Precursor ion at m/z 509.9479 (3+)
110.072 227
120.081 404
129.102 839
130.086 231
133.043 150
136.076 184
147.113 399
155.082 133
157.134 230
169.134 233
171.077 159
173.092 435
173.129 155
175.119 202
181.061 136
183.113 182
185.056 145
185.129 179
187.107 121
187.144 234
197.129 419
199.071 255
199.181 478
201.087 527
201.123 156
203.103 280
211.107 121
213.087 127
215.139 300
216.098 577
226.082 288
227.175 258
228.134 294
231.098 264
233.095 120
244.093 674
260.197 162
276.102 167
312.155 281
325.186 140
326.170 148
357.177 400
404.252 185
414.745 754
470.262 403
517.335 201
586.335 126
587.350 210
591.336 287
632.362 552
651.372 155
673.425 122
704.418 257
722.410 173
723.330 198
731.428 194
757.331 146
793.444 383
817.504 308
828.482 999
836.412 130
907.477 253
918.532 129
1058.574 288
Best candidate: NELLTEPVDLKEK, 99%
Formula: C67H114N16O24; Explained intensity: 42%; Bonds covered: 9 of 12; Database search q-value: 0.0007; Source protein: Gasdermin pore forming domain-containing protein (NEMVEDRAFT_v1g248453, A7T146); Position in protein: 60-72; Taxon: Nematostella vectensis; Order not shown by the fragments: N1-E2, T5-E6, K11-E12
Peak labels: 129.102 -> y1-H2O, 130.086 -> y1-NH3, 147.113 -> y1, 216.098 -> a2, 226.082 -> b2-H2O, 244.093 -> b2, 312.155 -> internal PVD, 326.170 -> internal EPV, 357.177 -> b3, 404.252 -> y3, 414.745 -> y7++, 470.262 -> b4, 517.335 -> y4, 586.335 -> y10++, 632.362 -> y5, 731.428 -> y6, 828.482 -> y7, 1058.574 -> y9

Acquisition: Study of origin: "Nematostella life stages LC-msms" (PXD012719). The sample is from Nematostella vectensis. Proteins were cut into peptides with trypsin. Instrument = Q Exactive; fragmentation = HCD.